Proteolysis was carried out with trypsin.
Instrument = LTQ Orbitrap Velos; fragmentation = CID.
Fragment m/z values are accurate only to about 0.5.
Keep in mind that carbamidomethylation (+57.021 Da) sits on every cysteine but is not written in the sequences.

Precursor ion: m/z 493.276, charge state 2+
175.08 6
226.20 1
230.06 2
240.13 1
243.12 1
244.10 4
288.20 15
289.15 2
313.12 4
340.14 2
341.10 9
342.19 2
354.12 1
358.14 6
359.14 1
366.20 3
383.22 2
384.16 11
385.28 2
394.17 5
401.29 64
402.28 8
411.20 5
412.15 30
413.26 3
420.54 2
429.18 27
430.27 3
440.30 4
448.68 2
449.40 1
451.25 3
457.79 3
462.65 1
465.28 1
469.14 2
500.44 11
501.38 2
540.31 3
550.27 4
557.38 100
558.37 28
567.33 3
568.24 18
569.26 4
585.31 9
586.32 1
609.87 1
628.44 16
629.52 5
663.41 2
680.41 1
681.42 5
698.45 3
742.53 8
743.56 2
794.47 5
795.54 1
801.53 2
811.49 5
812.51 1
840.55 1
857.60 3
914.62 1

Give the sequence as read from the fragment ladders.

Precursor neutral mass is 984.537 Da (m/z 493.276, charge state 2+).

y series, C-terminal residue first, counted from water plus a proton (19.018):
y1 175.08: +156.06 = R
y2 288.20: +113.12 = L/I
y3 401.29: +113.09 = L/I
y4 500.44: +99.15 = V
y5 557.38: +56.94 = G
y6 628.44: +71.06 = A
y7 742.53: +114.09 = N
y8 857.60: +115.07 = D
Final y -> MH+: 127.94 = possibly K/Q, or A + G (order not shown)

b ions read from the N-terminal end; the starting point is a proton (1.007):
b? 244.10: +243.09 = possibly D + K/Q, or E + N, or G + W, or R + S (order not shown)
b? 358.14: +114.04 = N
b? 429.18: +71.04 = A
b? 585.31: +156.13 = possibly R, or G + V (order not shown)
b? 698.45: +113.14 = L/I
b? 811.49: +113.04 = L/I
Remainder from the last b ion to MH+ minus water: 156.04 = R

Reading, N- to C-terminus: <gap 127.94>DNAGVLLR (unresolved stretches are given as masses). Read L as L or I.

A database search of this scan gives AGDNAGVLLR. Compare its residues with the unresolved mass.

127.94 Da is AG, whose residues add up to 128.059.
Total: 984.535 Da calculated, 984.537 Da from the precursor.

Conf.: 0.99
Assignments: y1 175.08, b3 244.10, y2 288.20, b4-NH3 341.10, b4 358.14, b4 isotope 359.14, y3 401.29, y3 isotope 402.28, b5-H2O 411.20, b5-NH3 412.15, b5-NH3 isotope 413.26, b5 429.18, b5 isotope 430.27, y9^2 457.79, y4 500.44, y4 isotope 501.38, y5-NH3 540.31, y5 557.38, y5 isotope 558.37, b7-H2O 567.33, b7-NH3 568.24, b7-NH3 isotope 569.26, b7 585.31, b7 isotope 586.32, y6 628.44, y6 isotope 629.52, b8-NH3 681.42, b8 698.45, y7 742.53, y7 isotope 743.56, b9-NH3 794.47, b9-NH3 isotope 795.54, b9 811.49, b9 isotope 812.51, y8 857.60